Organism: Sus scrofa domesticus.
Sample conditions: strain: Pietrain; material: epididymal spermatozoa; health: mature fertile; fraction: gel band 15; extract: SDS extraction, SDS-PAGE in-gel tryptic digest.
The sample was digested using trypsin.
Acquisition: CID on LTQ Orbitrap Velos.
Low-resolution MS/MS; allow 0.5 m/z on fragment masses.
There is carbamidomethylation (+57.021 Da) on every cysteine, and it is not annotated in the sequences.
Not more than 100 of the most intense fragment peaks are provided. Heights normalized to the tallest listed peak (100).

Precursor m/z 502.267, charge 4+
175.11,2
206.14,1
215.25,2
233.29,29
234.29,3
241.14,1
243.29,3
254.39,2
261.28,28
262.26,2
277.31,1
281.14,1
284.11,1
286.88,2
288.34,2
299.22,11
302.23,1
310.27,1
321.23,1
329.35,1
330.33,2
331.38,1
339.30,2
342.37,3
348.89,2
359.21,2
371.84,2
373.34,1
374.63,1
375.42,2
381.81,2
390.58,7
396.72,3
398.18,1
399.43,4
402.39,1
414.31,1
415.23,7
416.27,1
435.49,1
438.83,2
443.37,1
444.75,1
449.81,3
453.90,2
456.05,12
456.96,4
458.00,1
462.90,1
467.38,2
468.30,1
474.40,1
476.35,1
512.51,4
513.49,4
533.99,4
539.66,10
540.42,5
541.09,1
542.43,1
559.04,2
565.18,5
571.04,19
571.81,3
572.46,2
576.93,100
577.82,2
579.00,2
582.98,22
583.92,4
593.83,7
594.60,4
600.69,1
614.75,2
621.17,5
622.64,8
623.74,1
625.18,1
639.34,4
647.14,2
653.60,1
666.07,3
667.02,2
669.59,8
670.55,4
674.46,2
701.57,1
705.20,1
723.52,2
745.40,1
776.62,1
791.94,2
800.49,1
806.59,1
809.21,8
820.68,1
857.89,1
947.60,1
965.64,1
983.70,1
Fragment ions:
| m/z | ion |
|---|---|
| 576.93 | y15-H2O+++ |
| 233.29 | a2+ |
| 261.28 | b2+ |
| 582.98 | y15+++ |
| 456.05 | y7++ |
| 622.64 | y10++ |
| 809.21 | y14++ |
| 399.43 | y6++ |
| 512.51 | y8++ |
| 243.29 | b2-H2O+ |
| 666.07 | y11++ |
| 723.52 | y12++ |
| 288.34 | y2+ |
Possible sequences:
1. FLENGN(+0.98)SGYILKPHFLR	0.50
2. FLEN(+0.98)GNSGYILKPHFLR	0.45
These differ only in where the modification sits.